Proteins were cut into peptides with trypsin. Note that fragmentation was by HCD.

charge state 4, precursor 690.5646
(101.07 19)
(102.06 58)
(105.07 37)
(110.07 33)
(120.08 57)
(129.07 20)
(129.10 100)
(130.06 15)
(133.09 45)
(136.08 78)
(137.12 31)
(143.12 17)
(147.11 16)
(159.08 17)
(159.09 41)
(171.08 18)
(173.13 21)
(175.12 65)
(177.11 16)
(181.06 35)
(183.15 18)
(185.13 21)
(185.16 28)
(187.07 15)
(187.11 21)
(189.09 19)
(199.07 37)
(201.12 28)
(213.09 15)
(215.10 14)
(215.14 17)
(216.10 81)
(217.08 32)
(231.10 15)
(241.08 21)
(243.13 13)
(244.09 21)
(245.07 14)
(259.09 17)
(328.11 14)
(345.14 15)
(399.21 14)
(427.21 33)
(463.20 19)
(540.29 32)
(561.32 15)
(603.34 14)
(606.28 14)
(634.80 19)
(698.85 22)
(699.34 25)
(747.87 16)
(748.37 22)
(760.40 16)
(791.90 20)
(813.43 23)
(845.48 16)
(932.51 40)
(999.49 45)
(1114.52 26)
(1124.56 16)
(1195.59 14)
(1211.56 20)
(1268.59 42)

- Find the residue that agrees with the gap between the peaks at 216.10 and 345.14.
  It works out to 129.04, which fits glutamate (E) (residue mass 129.04).

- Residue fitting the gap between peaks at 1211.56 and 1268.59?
  For a gap of 57.03, the match is glycine (G), with residue mass 57.02.

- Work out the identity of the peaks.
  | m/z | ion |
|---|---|
| 175.12 | y1 +R |
| 427.21 | y3 +HD |
| 540.29 | y4 +I |
| 813.43 | y7 +SSV |
| 999.49 | y9 +GE |
| 1114.52 | y10 +N(+0.98) |
| 1211.56 | y11 +P |
| 606.28 | y11(2+) |
| 1268.59 | y12 +G |
| 634.80 | y12(2+) |
| 698.85 | y13(2+) +K |
| 748.37 | y14(2+) +V |
| 791.90 | y15(2+) +S |
| 216.10 | b2 +SQ |
| 345.14 | b3 +E |
| 199.07 | b2-NH3 |
| 328.11 | b3-NH3 |
| 101.07 | immonium Q |
| 102.06 | immonium E |
| 110.07 | immonium H |
| 159.09 | immonium W |
| 699.34 | y13(2+) M+1 |

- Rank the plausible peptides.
  #1 SQEC(+57.02)DWEEISVKGPN(+0.98)GESSVIHDR: confident, 99%

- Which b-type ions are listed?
  b2 and b3.

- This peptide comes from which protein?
  Periplakin (PPL, O60437), residues 1690 to 1713.

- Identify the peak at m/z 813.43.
  m/z 813.43 represents y7, namely the last 7 residues (SSVIHDR), charge 1+.

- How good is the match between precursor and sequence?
  The computed m/z is 690.5608; the error is therefore +5.5 ppm.